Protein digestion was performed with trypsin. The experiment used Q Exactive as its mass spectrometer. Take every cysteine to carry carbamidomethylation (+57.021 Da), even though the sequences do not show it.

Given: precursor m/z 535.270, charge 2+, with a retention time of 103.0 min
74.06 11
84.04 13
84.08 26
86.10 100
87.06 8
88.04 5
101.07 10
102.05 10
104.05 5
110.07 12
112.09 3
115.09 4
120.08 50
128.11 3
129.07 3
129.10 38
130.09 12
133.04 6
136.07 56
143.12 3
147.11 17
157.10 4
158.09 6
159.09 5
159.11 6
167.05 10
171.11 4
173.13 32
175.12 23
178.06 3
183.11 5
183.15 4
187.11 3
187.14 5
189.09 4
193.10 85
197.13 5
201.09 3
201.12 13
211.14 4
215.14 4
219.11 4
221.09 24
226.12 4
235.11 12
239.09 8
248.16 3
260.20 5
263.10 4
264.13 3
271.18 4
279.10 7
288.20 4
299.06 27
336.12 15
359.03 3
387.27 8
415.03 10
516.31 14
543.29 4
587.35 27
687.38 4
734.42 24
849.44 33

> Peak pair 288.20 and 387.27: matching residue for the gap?
With a residue mass of 99.07, valine (V) matches the gap of 99.07.

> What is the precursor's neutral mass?
That works out to 1068.525 Da: (m/z − 1.00728) × 2.

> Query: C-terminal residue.
The residue is arginine (R).

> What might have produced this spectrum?
GYDFAEVLR
Match confidence: 99%

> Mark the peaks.
y1 (175.12); y2 (288.20); y3 (387.27); y4 (516.31); y5 (587.35); y6 (734.42); y7 (849.44); b2 (221.09); b3 (336.12); y1-NH3 (158.09); y2-NH3 (271.18); a2 (193.10); int(AE) (201.09); int(FA) (219.11); int(DF-CO) (235.11); int(DF) (263.10); int(YD) (279.10); immonium E-H2O (84.04); immonium L/I (86.10); immonium D (88.04); immonium E (102.05); immonium R-NH3 (112.09); immonium F (120.08); immonium Y (136.07)

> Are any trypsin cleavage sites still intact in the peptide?
Count: 0.

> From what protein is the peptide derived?
EH-domain containing 4 (ehd4, A0A671V8X3), residues 169 to 177.

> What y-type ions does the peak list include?
y1, y2, y3, y4, y5, y6 and y7.